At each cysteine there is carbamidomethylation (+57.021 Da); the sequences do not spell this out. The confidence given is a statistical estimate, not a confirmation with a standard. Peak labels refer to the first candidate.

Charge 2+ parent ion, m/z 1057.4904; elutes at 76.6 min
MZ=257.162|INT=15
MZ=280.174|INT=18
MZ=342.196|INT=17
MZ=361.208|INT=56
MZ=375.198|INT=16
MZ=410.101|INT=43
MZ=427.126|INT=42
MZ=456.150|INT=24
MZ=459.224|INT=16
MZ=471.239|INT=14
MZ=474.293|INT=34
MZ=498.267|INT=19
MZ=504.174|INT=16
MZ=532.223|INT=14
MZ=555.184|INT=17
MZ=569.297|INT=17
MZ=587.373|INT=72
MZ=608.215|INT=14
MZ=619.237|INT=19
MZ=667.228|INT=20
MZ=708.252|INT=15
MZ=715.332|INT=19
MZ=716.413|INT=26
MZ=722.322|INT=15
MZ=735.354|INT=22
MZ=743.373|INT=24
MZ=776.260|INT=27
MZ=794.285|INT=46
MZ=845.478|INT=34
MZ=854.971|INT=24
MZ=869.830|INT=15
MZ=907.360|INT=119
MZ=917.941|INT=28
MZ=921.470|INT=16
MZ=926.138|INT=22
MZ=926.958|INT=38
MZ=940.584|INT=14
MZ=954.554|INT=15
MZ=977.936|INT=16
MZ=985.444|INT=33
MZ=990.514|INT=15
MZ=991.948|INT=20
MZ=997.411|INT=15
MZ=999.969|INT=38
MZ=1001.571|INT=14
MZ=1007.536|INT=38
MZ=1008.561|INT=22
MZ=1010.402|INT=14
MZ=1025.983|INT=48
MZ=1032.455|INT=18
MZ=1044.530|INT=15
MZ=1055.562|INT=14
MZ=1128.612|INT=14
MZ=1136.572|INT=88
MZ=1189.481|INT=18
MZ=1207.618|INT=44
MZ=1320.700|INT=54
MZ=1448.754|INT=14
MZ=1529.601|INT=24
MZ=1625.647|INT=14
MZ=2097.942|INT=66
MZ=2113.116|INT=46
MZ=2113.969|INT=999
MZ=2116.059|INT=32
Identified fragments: 361.21 = y3; 410.10 = b3; 474.29 = y4; 498.27 = int(QQQL); 587.37 = y5; 716.41 = y6; 776.26 = b6-H2O; 794.29 = b6; 907.36 = b7; 917.94 = y15-NH3++; 990.51 = y8-NH3; 999.97 = y16++; 1007.54 = y8; 1136.57 = y9; 1207.62 = y10; 1320.70 = y11; 1448.75 = y12; 2113.97 = prec
Ranking: {"DM(+15.99)M(+15.99)QQQLAEYQELLDVK": "99%"}
Mods: oxidation on M2 and oxidation on M3
Chemical formula: C89H144N22O33S2
Calculated mass: 2112.9708 Da
Precursor error: -2.1 ppm
Intensity explained: 64%
Bond coverage: 11 of 16
Precursor neutral mass: 2112.966 Da

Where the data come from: organism=Bos taurus. Digestion of the proteins employed trypsin. Instrument of acquisition: timsTOF Pro.